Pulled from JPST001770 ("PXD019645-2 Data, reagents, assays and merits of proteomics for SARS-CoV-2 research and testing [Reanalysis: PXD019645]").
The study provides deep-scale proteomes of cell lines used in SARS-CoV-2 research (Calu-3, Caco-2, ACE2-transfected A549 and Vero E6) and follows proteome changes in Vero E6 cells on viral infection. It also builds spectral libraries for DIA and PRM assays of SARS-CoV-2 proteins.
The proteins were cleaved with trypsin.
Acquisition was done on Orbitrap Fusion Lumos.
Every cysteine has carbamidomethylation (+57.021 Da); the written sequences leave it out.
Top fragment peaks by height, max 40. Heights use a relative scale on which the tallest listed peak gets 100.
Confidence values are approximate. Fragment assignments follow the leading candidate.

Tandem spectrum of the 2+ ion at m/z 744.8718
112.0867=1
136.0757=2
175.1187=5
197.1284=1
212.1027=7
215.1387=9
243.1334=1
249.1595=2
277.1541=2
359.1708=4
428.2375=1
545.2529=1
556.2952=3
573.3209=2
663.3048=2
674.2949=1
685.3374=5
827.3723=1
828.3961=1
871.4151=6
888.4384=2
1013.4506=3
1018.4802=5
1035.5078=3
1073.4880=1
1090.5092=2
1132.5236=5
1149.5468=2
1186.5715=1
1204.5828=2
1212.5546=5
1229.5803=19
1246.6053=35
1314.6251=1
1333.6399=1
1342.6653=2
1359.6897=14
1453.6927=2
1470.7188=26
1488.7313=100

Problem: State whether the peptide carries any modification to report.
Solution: No.

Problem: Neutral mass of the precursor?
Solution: Take the m/z, subtract 1.00728, multiply what remains by 2, and you get 1487.729 Da.

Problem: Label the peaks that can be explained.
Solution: imm R-NH3 112.0867, y1 175.1187, PN internal 212.1027, a2 215.1387, b2 243.1334, PNF internal 359.1708, y3-NH3 428.2375, PNFW internal 545.2529, y4-NH3 556.2952, y4 573.3209, PNFWE internal 674.2949, y5-NH3 685.3374, y6-NH3 871.4151, y6 888.4384, y7-NH3 1018.4802, y7 1035.5078, y8-NH3 1132.5236, y8 1149.5468, y9-NH3 1229.5803, y9 1246.6053, b10 1314.6251, y10-NH3 1342.6653, y10 1359.6897, parent 1488.7313

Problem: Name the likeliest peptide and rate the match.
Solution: ELPNFWEQNRR, secure